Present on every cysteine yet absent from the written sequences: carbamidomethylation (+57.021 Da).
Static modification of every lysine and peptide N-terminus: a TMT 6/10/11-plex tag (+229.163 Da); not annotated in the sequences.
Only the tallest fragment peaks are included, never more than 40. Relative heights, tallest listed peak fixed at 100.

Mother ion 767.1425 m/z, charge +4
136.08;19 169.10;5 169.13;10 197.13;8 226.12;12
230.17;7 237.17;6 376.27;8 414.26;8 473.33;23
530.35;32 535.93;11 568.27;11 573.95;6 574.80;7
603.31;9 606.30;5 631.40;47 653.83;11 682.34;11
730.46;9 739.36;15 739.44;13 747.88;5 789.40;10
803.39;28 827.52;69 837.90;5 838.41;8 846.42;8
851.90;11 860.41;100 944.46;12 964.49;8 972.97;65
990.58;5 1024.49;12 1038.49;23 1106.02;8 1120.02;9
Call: REQGYTPSGTGNQNPAGMYPVTGPK [confident, 99%]
Error: -1.1 ppm; Matched intensity: 85%; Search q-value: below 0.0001; Protein match: LIM zinc-binding domain-containing protein (LPP, A0ABI8AAJ6); Organism: Felis catus; Measured neutral mass: 3064.541 Da
Peak annotations:
136.08;19[immonium Y] 169.10;5[int PA] 169.13;10[int PV-CO] 197.13;8[int PV] 226.12;12[int PAG]
230.17;7[cleaved tag] 237.17;6[y2^2] 376.27;8[y1] 414.26;8[y6^2] 473.33;23[y2]
530.35;32[y3] 535.93;11[none] 568.27;11[none] 573.95;6[none] 574.80;7[b8^2]
603.31;9[b9^2] 606.30;5[none] 631.40;47[y4] 653.83;11[b10^2] 682.34;11[b11^2]
730.46;9[y5] 739.36;15[b12^2] 739.44;13[none] 747.88;5[none] 789.40;10[none]
803.39;28[b13^2] 827.52;69[y6] 837.90;5[none] 838.41;8[none] 846.42;8[none]
851.90;11[b14-NH3^2] 860.41;100[b14^2] 944.46;12[b16^2] 964.49;8[b6] 972.97;65[b17^2]
990.58;5[y7] 1024.49;12[none] 1038.49;23[b18^2] 1106.02;8[none] 1120.02;9[b19^2]

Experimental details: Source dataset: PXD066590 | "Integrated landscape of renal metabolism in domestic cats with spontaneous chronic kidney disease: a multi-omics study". Sample species: Felis catus. Conditions of this sample: material: kidney medulla. Enzyme used for proteolysis: trypsin. The instrument was Orbitrap Fusion Lumos.